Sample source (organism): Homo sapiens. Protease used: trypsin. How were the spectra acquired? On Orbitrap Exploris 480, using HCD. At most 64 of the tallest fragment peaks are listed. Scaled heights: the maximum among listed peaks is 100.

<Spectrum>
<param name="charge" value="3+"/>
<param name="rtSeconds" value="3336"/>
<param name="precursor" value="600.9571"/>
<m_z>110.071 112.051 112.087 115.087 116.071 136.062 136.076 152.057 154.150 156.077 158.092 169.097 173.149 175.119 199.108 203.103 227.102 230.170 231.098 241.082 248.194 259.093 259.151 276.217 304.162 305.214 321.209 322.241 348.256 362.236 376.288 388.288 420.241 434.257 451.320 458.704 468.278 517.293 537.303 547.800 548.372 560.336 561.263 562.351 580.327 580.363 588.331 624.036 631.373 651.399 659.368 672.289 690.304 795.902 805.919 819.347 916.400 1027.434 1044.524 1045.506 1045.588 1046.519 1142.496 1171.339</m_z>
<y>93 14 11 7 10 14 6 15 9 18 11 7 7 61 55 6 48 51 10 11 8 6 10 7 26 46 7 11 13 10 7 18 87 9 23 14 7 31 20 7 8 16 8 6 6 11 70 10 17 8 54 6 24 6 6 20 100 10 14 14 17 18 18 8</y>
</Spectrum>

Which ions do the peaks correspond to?
916.40 → y7
420.24 → b1
588.33 → b3
175.12 → y1
199.11 → PE-CO internal
659.37 → b4
227.10 → PE internal
305.21 → tag ion
517.29 → b2
304.16 → y2
690.30 → y5
819.35 → y6
1142.50 → y9
631.37 → a4
560.34 → a3
458.70 → y7++
241.08 → EE-H2O internal
158.09 → y1-NH3
112.09 → imm R-NH3
1027.43 → y8-H2O
231.10 → EE-CO internal
561.26 → y4
169.10 → PA internal
259.09 → EE internal
672.29 → y5-H2O

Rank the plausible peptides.
[+304.2071]-DPAAPEPEEQEER - very high

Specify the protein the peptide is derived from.
Ubiquitin-conjugating enzyme E2 E3 (UBE2E3, Q969T4), residues 26 to 38.

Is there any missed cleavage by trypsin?
Zero.